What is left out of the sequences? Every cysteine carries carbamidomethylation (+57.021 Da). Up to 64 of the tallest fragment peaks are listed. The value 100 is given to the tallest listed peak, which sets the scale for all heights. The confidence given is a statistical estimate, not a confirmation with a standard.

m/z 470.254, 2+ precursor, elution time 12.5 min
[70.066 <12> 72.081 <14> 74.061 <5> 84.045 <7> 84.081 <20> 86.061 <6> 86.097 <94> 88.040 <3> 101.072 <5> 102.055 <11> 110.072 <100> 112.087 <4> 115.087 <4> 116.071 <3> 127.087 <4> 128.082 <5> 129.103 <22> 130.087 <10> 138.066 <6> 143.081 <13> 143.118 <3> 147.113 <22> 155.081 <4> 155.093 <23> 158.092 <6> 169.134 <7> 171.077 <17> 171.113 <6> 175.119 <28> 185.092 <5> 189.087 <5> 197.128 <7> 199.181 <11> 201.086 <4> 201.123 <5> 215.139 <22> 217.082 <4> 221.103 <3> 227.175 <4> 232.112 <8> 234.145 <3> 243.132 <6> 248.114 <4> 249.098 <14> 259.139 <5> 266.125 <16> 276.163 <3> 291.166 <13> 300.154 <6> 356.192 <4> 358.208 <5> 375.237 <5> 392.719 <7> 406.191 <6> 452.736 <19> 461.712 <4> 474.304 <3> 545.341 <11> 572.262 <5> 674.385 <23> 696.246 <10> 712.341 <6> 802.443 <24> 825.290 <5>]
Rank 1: HQEAVVTR
Posterior probability: 99%
Other contenders: -
Chemical formula: C39H66N14O13; Intensity explained: 41%; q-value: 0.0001; Source protein: Intron-binding protein aquarius (emb-4, Q9U1Q7); Measured neutral mass: 938.493 Da
Labelled peaks: Imm-V at 72.08 | Imm-T at 74.06 | Imm-E-18 at 84.05 | Imm-Q at 101.07 | Imm-E at 102.06 | Imm-H at 110.07 | Imm-R-17 at 112.09 | y1-17 at 158.09 | y1 at 175.12 | b2-18 at 248.11 | b2-17 at 249.10 | y2-17 at 259.14 | b2 at 266.13 | internal EAV at 300.15 | y3-17 at 358.21 | y3 at 375.24 | y7-18(2+) at 392.72 | y4 at 474.30 | y5 at 545.34 | y6 at 674.39 | y7 at 802.44

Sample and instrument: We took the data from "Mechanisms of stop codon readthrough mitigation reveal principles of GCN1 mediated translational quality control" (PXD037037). Organisms in this study: Caenorhabditis elegans and Homo sapiens. The protease here was trypsin. MS2 spectra: HCD, acquired on Q Exactive HF.